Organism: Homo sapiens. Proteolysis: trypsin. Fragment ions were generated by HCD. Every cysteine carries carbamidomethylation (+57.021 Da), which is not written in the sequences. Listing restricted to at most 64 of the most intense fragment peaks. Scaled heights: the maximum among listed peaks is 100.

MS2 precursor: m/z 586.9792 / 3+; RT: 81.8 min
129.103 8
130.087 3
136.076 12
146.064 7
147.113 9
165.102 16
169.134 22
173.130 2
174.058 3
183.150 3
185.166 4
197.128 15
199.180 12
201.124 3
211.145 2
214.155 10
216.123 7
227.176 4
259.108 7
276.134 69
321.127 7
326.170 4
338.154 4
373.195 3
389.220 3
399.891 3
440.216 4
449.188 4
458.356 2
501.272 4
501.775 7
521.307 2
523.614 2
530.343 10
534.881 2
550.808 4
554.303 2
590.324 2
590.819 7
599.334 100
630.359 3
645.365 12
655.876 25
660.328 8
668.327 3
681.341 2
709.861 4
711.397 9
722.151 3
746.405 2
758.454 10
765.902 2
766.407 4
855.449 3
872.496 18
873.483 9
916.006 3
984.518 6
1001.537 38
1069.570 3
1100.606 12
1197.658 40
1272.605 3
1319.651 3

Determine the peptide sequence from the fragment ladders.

The precursor ion (m/z 586.9792, charge 3+) has a neutral mass of 1757.916 Da.

y-ion ladder, read starting at the C-terminus, from H2O plus a proton (19.018):
y1 147.113: +128.095 = K
y(n) 530.343: +383.230 = a gap of unknown composition
y(n) 645.365: +115.022 = D
y(n) 758.454: +113.089 = L/I
y(n) 872.496: +114.042 = N
y(n) 1001.537: +129.041 = E
y(n) 1100.606: +99.069 = V
y(n) 1197.658: +97.052 = P
Beyond the last y ion, up to the whole peptide (MH+): 561.27 = a gap of unknown composition

From a start of one proton (1.007), the b ions read from the N-terminal end:
b1 174.058: +173.051 = M with the terminal +42.01
b2 321.127: +147.069 = F
b3 449.188: +128.061 = Q

Joining the ladders at b 449.188 and y 1197.658: 113.08 = L/I

Partial sequence: (+42.01)-MFQLPVENLD[383.230]K. L = Leu or Ile.

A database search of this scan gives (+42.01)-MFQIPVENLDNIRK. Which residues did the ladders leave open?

383.230 Da is NIR, whose residues add up to 383.228.
Total: 1757.913 Da calculated, 1757.916 Da from the precursor.

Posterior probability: 99%
Peak identities: 599.334 -> y10++, 276.134 -> FQ internal, 1197.658 -> y10, 1001.537 -> y8, 655.876 -> y11++, 169.134 -> PV-CO internal, 872.496 -> y7, 197.128 -> PV internal, 1100.606 -> y9, 645.365 -> y5, 530.343 -> y4, 758.454 -> y6, 147.113 -> y1, 711.397 -> y12-NH3++, 129.103 -> y1-H2O, 146.064 -> a1, 590.819 -> y10-NH3++, 321.127 -> b2, 984.518 -> y8-NH3, 449.188 -> b3, 440.216 -> PVEN internal, 501.272 -> y8++, 550.808 -> y9++, 326.170 -> PVE internal, 389.220 -> FQI internal, 668.327 -> PVENLD internal, 174.058 -> b1, 130.087 -> y1-NH3, 183.150 -> IP-CO internal, 211.145 -> IP internal, 590.324 -> y10-H2O++